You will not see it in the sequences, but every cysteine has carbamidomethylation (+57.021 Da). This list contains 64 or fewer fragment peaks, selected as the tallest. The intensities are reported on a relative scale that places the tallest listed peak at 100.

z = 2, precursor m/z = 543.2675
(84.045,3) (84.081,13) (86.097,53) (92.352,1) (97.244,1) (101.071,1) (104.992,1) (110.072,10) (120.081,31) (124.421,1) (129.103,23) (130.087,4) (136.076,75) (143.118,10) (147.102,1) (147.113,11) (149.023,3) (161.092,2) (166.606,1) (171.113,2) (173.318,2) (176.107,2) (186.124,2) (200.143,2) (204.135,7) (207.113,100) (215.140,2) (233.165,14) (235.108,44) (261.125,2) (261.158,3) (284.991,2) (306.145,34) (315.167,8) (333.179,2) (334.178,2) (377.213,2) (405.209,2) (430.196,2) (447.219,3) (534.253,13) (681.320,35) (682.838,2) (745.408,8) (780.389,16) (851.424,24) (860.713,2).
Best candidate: AYAVFSNEGK [99%]
Modified residues: none; Monoisotopic mass: 1084.5189 Da; Mass error: +1.4 ppm; Explained intensity: 80%; Precursor neutral mass: 1084.520 Da; Order not fixed by the main ion series: A1-Y2
Peak labels: 147.11 = y1 | 204.14 = y2 | 333.18 = y3 | 447.22 = y4 | 534.25 = y5 | 681.32 = y6 | 780.39 = y7 | 851.42 = y8 | 235.11 = b2 | 306.15 = b3 | 405.21 = b4 | 129.10 = y1-H2O | 130.09 = y1-NH3 | 186.12 = y2-H2O | 315.17 = y3-H2O | 430.20 = y4-NH3 | 207.11 = a2 | 143.12 = int(AV-CO) | 171.11 = int(AV) | 334.18 = int(YAV) | 84.05 = imm. E-H2O | 84.08 = imm. K-NH3 | 120.08 = imm. F | 136.08 = imm. Y

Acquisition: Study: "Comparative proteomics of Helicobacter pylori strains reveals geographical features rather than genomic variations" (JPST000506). Sample conditions: organism: Helicobacter pylori. The proteins had been digested by trypsin.